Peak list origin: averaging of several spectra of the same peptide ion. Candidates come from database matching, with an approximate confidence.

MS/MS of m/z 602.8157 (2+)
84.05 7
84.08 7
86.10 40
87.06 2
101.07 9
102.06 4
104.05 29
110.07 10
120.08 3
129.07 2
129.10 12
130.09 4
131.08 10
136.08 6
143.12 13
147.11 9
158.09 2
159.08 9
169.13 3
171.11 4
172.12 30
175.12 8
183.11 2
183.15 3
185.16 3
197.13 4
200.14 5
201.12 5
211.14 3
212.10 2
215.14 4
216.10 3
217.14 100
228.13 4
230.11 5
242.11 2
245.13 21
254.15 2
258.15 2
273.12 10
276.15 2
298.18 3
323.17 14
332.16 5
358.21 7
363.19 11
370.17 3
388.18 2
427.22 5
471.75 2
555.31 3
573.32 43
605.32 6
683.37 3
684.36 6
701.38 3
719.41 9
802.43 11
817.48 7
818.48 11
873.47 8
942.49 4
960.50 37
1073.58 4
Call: MLSATQPLSEK
Confidence: 99%
Formula: C51H89N13O18S
Bond coverage: 9 of 10
Source protein: Ditrans,polycis-undecaprenyl-diphosphate synthase ((2E,6E)-farnesyl-diphosphate specific) (ispU, P60472)
Protein positions: 2-12
Fragment ions: Imm-E-H2O 84.05, Imm-K-NH3 84.08, Imm-L/I 86.10, Imm-Q 101.07, Imm-E 102.06, Imm-M 104.05, y(1)-H2O 129.10, y(1)-NH3 130.09, internal SA-CO 131.08, y(1) 147.11, internal SA 159.08, internal LS-H2O 183.11, internal PL-CO 183.15, internal LS 201.12, internal PL 211.14, internal TQ-H2O 212.10, a(2) 217.14, internal TQ 230.11, b(2) 245.13, y(2)-H2O 258.15, y(2) 276.15, internal PLS 298.18, b(3) 332.16, y(3) 363.19, internal SATQ 388.18, internal PLSE 427.22, y(9)-H2O^2+ 471.75, y(5)-H2O 555.31, y(5) 573.32, y(6)-H2O 683.37, y(6)-NH3 684.36, y(6) 701.38, y(7) 802.43, y(8) 873.47, y(9)-H2O 942.49, y(9) 960.50, y(10) 1073.58

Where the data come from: Species of origin: Escherichia coli. The fragments were produced by HCD.